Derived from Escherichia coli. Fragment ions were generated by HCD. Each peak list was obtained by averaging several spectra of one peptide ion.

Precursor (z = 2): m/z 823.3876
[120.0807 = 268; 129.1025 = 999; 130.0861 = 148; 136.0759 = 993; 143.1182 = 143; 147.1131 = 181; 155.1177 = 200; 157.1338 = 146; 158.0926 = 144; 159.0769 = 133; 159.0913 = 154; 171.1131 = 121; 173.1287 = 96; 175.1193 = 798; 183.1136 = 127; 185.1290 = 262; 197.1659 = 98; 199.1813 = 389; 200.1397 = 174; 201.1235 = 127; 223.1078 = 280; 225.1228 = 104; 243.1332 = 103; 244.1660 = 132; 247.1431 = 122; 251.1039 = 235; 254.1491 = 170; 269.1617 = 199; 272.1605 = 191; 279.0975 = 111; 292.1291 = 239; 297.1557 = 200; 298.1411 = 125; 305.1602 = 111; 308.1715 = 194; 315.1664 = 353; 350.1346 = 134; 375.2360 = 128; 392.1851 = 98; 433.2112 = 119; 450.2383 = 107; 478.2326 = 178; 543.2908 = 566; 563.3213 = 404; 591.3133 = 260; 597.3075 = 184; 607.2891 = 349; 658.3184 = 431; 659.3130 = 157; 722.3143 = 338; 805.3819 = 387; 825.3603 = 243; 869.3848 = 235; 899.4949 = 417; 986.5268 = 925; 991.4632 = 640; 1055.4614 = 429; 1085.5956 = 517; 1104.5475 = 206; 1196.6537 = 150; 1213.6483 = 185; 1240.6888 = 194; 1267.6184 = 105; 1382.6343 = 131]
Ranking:
1. KADYIWFN[Deamidated]GEM[Oxidation]VR (confidence 0.99)
Formula: C75H108N18O22S
Theoretical neutral mass: 1644.7606 Da
Share of listed intensity explained: 51%
Backbone bonds with an ion: 8 of 12
From protein: Branched-chain-amino-acid aminotransferase (ilvE, P0AB80)
Protein positions: 5-17
Order not shown by the fragments: K1-A2, G9-V12
Fragment matches:
Imm-F: 120.0807
Imm-Y: 136.0759
y1-NH3: 158.0926
Imm-W: 159.0913
y1: 175.1193
b2-NH3: 183.1136
b2: 200.1397
b3-H2O: 297.1557
b3-NH3: 298.1411
b3: 315.1664
int(ADY): 350.1346
int(DYI): 392.1851
a4: 450.2383
b4: 478.2326
y5-CH4SO: 543.2908
a5: 563.3213
b5: 591.3133
y5: 607.2891
y6-CH4SO: 658.3184
y6-CH4SO isotope: 659.3130
y6: 722.3143
y7-CH4SO: 805.3819
y7: 869.3848
y8-CH4SO: 991.4632
y8: 1055.4614
y9-CH4SO: 1104.5475
y10-CH4SO: 1267.6184
y11-CH4SO: 1382.6343